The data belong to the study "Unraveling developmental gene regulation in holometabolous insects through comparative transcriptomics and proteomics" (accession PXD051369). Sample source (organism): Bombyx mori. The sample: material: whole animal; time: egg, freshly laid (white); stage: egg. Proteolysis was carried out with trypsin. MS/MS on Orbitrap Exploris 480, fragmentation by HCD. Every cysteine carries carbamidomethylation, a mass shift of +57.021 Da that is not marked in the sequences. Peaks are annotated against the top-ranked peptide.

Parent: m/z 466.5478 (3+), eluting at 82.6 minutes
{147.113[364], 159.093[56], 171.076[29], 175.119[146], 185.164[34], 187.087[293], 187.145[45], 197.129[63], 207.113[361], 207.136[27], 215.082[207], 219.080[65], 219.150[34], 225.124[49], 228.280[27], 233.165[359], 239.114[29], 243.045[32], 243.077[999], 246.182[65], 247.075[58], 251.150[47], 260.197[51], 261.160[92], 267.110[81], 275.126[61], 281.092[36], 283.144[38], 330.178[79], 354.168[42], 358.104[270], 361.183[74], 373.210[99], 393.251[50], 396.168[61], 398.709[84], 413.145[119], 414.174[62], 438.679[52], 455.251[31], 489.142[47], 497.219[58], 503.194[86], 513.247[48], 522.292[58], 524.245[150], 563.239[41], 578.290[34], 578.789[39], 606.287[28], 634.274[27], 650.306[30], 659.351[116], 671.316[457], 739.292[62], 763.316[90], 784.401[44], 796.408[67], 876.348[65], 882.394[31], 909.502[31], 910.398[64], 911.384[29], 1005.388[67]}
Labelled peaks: no assignments
Assignment: unknown